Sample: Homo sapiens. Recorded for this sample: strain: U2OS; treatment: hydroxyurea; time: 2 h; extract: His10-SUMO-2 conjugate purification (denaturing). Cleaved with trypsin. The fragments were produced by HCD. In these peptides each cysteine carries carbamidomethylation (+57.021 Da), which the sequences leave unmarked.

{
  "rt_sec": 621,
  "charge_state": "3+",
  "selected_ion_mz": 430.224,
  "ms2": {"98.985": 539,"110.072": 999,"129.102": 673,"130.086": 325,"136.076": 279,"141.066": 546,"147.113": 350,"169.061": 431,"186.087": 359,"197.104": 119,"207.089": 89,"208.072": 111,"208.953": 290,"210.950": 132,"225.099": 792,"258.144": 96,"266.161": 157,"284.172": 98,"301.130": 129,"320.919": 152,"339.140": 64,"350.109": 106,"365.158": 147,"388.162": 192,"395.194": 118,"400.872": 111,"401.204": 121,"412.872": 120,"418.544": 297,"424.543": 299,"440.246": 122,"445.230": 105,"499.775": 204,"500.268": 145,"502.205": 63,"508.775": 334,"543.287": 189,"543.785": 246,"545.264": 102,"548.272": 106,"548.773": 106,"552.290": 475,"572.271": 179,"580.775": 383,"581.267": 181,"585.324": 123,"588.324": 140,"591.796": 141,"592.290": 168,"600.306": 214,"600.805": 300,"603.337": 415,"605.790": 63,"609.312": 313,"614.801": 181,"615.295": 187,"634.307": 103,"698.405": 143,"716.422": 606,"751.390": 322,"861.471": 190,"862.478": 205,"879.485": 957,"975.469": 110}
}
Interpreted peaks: 147.113 y1 +K, 284.172 y2 +H, 603.337 y4 +YR, 716.422 y5 +L, 879.485 y6 +Y, 440.246 y6^2+, 508.775 y7^2+ +H, 552.290 y8^2+ +S, 609.312 y9^2+ +N, 186.087 b2 +AN, 129.102 y1-18, 130.086 y1-17, 266.161 y2-18, 585.324 y4-18, 543.287 y8-18^2+, 600.306 y9-18^2+, 600.805 y9-17^2+, 169.061 b2-17, 197.104 internal SH-28, 207.089 internal SH-18, 225.099 internal SH, 301.130 internal HY, 339.140 internal NSH, 388.162 internal SHY, 502.205 internal NSHY, 110.072 Imm-H, 136.076 Imm-Y, 543.785 y8-18^2+ isotope
Best candidate: ANSHYLYRHK
ID confidence: very high
Other contenders: none found
Modifications: none; Chemical formula: C58H85N19O15; Protein match: Zinc finger protein 644 (ZNF644, Q9H582); Protein positions: 734-743; Organism: Homo sapiens; Residues whose order the peaks leave open: Y7-R8